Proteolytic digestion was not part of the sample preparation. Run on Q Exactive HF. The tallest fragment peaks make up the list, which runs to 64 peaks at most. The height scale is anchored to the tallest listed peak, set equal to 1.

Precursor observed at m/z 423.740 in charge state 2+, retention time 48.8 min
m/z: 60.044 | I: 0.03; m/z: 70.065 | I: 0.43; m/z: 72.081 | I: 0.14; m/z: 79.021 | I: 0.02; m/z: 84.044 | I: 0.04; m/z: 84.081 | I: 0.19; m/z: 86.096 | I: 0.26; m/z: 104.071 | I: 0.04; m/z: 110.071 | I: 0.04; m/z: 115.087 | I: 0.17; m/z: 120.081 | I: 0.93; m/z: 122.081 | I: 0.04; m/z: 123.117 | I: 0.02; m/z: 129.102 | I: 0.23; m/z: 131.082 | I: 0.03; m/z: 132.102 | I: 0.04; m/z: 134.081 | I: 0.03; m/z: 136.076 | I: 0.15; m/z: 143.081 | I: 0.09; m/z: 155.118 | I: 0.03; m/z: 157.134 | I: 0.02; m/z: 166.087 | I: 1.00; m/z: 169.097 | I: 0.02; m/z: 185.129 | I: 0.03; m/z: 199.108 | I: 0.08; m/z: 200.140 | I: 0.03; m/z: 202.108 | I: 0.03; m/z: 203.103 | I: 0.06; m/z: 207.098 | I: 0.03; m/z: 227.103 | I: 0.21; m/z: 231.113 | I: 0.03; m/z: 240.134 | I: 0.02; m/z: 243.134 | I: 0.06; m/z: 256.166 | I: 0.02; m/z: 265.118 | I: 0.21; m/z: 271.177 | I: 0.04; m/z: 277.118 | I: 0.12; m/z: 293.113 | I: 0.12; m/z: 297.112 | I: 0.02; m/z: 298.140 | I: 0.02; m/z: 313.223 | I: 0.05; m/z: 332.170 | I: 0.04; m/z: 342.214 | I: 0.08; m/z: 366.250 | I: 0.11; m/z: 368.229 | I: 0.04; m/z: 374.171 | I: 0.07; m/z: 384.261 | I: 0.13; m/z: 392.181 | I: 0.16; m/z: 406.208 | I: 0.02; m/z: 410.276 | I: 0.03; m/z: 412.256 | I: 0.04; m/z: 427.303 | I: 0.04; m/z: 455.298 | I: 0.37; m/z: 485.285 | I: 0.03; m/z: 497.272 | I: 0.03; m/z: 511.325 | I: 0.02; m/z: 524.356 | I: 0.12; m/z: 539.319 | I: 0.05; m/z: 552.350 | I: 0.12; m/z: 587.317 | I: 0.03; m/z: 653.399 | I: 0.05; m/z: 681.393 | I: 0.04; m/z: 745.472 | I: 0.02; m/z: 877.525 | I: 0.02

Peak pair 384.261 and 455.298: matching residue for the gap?
The peaks are 71.037 apart, matching alanine (A) with residue mass 71.037.

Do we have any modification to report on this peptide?
No modifications to list.

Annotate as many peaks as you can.
166.087 y(1)+; 392.181 y(3)+; 143.081 b(2)+; 271.177 b(3)+; 384.261 b(4)+; 455.298 b(5)+; 552.350 b(6)+; 681.393 b(7)+; 277.118 y(2)-H2O+; 374.171 y(3)-H2O+; 366.250 b(4)-H2O+; 115.087 a(2)+; 427.303 a(5)+; 524.356 a(6)+; 653.399 a(7)+; 157.134 int. LA-CO; 169.097 int. AP; 185.129 int. LA; 199.108 int. PE-CO; 200.140 int. AK; 227.103 int. PE; 298.140 int. APE; 313.223 int. AKL; 410.276 int. KLAP; 70.065 imm(P); 84.044 imm(E-H2O); 84.081 imm(K-NH3); 86.096 imm(L/I); 120.081 imm(F)

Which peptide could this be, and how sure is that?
{"AAKLAPEF": "98%"}

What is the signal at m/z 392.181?
The ion y(3)+ gives the peak at m/z 392.181; it corresponds to the last 3 residues (PEF), charge 1+.

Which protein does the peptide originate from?
Peroxiredoxin-6 (PRDX6, P30041, Homo sapiens), residues 54 to 61.